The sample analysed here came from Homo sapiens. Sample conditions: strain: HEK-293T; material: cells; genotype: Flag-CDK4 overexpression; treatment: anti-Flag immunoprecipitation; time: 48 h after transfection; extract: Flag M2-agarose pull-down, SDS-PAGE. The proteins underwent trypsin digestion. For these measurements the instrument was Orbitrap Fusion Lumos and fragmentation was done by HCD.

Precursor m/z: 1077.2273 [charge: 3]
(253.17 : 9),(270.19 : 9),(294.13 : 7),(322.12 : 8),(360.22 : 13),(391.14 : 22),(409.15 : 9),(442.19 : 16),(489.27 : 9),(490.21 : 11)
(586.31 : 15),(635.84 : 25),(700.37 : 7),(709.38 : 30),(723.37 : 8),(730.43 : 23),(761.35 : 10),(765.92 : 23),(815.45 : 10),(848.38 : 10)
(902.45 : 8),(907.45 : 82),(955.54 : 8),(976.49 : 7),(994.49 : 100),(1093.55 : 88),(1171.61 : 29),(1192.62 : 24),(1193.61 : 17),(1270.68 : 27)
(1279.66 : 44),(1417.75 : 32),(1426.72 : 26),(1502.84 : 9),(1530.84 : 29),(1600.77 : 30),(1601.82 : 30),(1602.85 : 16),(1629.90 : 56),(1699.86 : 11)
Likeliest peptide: LRPLSYPQTDVFLVC[+71.0371]FSVVSPSSFENVK 0.75
Observed mass: 3228.660 Da
Matched peaks:
(253.17 : 9) (b2-17),(270.19 : 9) (b2),(294.13 : 7) (internal C[+71.0371]F-28),(322.12 : 8) (internal C[+71.0371]F),(360.22 : 13) (y3),(391.14 : 22) (internal C[+71.0371]FS-18),(409.15 : 9) (internal C[+71.0371]FS),(442.19 : 16) (internal PQTD),(489.27 : 9) (y4),(490.21 : 11) (unassigned)
(586.31 : 15) (b10(2+)),(635.84 : 25) (b11(2+)),(700.37 : 7) (b12-18(2+)),(709.38 : 30) (b12(2+)),(723.37 : 8) (y6),(730.43 : 23) (b6),(761.35 : 10) (unassigned),(765.92 : 23) (b13(2+)),(815.45 : 10) (b14(2+)),(848.38 : 10) (unassigned)
(902.45 : 8) (unassigned),(907.45 : 82) (y8),(955.54 : 8) (b8),(976.49 : 7) (unassigned),(994.49 : 100) (y9),(1093.55 : 88) (y10),(1171.61 : 29) (b10),(1192.62 : 24) (y11),(1193.61 : 17) (unassigned),(1270.68 : 27) (b11)
(1279.66 : 44) (y12),(1417.75 : 32) (b12),(1426.72 : 26) (y13),(1502.84 : 9) (a13),(1530.84 : 29) (b13),(1600.77 : 30) (y14),(1601.82 : 30) (unassigned),(1602.85 : 16) (unassigned),(1629.90 : 56) (b14),(1699.86 : 11) (unassigned)